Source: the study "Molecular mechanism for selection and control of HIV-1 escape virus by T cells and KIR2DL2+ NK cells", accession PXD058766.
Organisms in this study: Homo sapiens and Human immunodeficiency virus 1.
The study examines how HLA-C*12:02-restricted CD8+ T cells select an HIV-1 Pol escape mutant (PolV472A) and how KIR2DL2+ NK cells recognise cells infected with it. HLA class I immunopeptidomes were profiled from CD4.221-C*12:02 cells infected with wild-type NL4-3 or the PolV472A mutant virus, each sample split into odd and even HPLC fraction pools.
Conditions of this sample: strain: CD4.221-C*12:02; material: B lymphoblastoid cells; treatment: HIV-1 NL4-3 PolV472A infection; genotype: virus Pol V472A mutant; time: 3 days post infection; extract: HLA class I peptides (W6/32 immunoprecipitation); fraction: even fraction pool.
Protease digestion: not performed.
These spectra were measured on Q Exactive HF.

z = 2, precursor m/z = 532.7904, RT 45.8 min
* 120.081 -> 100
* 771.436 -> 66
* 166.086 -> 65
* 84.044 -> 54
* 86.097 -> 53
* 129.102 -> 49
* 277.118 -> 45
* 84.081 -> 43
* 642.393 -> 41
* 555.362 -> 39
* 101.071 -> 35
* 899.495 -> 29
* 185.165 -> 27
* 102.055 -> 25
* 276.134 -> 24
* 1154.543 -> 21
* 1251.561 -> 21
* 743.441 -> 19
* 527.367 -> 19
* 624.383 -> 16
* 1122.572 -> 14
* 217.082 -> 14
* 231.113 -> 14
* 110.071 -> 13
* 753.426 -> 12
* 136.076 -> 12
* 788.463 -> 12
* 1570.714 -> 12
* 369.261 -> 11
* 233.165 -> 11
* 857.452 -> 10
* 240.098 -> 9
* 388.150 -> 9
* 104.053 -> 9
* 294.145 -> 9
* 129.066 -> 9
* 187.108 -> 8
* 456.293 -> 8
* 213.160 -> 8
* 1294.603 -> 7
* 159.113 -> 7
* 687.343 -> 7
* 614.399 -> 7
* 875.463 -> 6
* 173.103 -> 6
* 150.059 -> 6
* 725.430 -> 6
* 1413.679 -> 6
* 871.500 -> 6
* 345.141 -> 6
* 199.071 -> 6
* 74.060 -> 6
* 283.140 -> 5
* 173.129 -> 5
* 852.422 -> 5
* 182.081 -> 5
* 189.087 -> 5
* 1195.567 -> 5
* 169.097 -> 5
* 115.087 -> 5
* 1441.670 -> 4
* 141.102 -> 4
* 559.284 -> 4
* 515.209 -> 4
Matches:
* VIRSVSEQF (almost certain)
Formula: C47H77N13O15; Intensity explained: 68%; Protein: ATPase GET3 (GET3, O43681); Location: 228-236; Precursor neutral mass: 1063.566 Da; Stretches of unproven order: V1-I2
Matched peaks: y1 = 166.09, y2 = 294.15, y7 = 852.42, b2 = 213.16, b3 = 369.26, b4 = 456.29, b5 = 555.36, b6 = 642.39, b7 = 771.44, b8 = 899.50, y2-H2O = 276.13, y2-NH3 = 277.12, b6-H2O = 624.38, b7-H2O = 753.43, a2 = 185.17, a5 = 527.37, a6 = 614.40, a7 = 743.44, a8 = 871.50, internal SV-CO = 159.11, internal SV-H2O = 169.10, internal SV = 187.11, internal SE-CO = 189.09, internal SE-H2O = 199.07, internal SE = 217.08, internal SEQ = 345.14, immonium E-H2O = 84.04, immonium L/I = 86.10, immonium Q = 101.07, immonium E = 102.06, immonium F = 120.08